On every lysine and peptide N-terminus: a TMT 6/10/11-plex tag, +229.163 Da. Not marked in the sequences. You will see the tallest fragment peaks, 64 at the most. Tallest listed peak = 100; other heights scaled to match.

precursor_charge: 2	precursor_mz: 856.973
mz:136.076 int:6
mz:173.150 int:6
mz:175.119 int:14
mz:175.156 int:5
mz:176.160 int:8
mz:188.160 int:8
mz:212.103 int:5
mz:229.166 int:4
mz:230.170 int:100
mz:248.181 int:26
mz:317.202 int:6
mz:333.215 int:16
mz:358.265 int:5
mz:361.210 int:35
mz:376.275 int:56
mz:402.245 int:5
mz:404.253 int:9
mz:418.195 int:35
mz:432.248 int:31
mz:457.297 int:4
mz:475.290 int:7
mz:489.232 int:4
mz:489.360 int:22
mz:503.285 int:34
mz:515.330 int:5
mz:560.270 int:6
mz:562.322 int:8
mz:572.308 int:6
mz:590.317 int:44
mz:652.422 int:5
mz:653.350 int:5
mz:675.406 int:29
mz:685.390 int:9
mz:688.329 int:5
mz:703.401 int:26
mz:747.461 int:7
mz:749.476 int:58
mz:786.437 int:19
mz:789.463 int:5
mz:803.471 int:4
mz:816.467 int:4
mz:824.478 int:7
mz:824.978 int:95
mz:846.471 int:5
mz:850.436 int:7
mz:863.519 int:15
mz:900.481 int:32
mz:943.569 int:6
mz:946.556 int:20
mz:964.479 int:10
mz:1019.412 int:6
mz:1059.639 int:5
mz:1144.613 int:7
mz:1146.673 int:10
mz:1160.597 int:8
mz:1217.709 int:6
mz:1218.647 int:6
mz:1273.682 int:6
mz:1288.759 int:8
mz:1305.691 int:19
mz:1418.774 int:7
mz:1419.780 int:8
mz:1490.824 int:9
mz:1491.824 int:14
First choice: MAASIM(+15.99)NPYIK
How sure: very strong, 99%
Close rivals: none in contention
Formula: C71[13C]8H131N15[15N]2O20S2
Bonds covered: 10 of 10
Taxon: Equus caballus
Measured neutral mass: 1711.931 Da
Fragment assignments: 136.076 -> immonium Y, 212.103 -> int(NP), 230.170 -> cleaved tag, 333.215 -> a1, 358.265 -> y1-H2O, 361.210 -> b1, 376.275 -> y1, 404.253 -> a2, 432.248 -> b2, 475.290 -> a3, 489.360 -> y2, 503.285 -> b3, 562.322 -> y7^2, 572.308 -> b4-H2O, 590.317 -> b4, 652.422 -> y3, 675.406 -> a5, 685.390 -> b5-H2O, 703.401 -> b5, 749.476 -> y4, 786.437 -> b6-CH4SO, 824.978 -> prec-CH4SO^2, 850.436 -> b6, 863.519 -> y5, 900.481 -> b7-CH4SO, 946.556 -> y6-CH4SO, 964.479 -> b7, 1059.639 -> y7-CH4SO, 1146.673 -> y8-CH4SO, 1160.597 -> b9-CH4SO, 1217.709 -> y9-CH4SO, 1273.682 -> b10-CH4SO, 1288.759 -> y10-CH4SO

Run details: The origin of the sample is Equus caballus. The sample: strain: Warmblood; material: gluteus medius muscle; mixed groups: myofibrillar myopathy and control horses in one TMT10 set; extract: RIPA buffer protein extract, tryptic peptides. Peptides were generated by digestion with trypsin. The spectra were recorded on Q Exactive HF.